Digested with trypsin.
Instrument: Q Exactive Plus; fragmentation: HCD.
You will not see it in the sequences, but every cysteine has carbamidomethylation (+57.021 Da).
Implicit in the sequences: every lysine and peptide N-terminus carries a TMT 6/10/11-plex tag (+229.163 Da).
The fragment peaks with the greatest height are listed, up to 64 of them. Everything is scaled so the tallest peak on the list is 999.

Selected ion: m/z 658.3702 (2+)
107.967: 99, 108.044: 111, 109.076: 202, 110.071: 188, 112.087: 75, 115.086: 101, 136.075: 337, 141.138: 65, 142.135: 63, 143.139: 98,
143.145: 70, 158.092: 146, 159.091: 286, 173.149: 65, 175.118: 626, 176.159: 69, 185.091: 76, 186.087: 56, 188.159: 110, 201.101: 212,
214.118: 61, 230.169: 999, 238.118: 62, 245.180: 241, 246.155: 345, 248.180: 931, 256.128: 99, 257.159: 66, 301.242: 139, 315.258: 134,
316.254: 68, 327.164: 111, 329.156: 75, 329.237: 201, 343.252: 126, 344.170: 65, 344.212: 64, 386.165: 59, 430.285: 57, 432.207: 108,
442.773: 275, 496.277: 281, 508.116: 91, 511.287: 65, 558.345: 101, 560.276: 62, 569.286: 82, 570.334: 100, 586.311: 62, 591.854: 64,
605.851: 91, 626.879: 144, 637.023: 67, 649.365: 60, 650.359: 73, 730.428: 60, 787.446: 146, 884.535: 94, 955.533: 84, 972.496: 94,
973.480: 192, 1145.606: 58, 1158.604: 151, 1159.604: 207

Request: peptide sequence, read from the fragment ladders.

In neutral form, the 2+ precursor at m/z 658.3702 has a mass of 1314.726 Da.

Starting from water plus a proton (19.018), the y series reads from the C-terminus:
y1 175.118: +156.100 = R
y? 586.311: +411.193 = a gap, not read here
y? 973.480: +387.169 = a gap, not read here
Gap from the last y ion to MH+: 342.25 = L/I with the terminal +229.16

The b series goes from the N-terminus, and its starting value is a proton (1.007):
b1 343.252: +342.245 = L/I with the terminal +229.16
b2 430.285: +87.033 = S
b3 558.345: +128.060 = Q
b5 730.428: +172.083 = maybe A + T; order not shown
b6 787.446: +57.018 = G
b8 955.533: +168.087 = maybe A + P; order not shown
From the last b ion to the whole peptide (MH+, less water): 342.19 = maybe R + W; order not shown

Between the cleavages of b 955.533 and y 175.118, by the precursor mass: 186.09 = W

These steps get as far as LSQ<172.083>G<168.087>WR, leaving the gaps open. I and L are not distinguished.

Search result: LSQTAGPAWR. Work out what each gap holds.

TA accounts for the 172.083 gap (calc. 172.085).
PA accounts for the 168.087 gap (calc. 168.090).
Whole peptide: calculated 1314.725 Da, measured 1314.726.

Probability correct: 0.99
Assigned peaks: 230.169 whole tag, 175.118 y1, 159.091 W immonium, 973.480 y9, 787.446 b6, 158.092 y1-NH3, 315.258 a1, 343.252 b1, 327.164 int TAGP, 558.345 b3, 955.533 b8, 569.286 y5-NH3, 112.087 R-NH3 immonium, 344.170 y2-NH3, 586.311 y5, 730.428 b5, 649.365 precursor-H2O++, 430.285 b2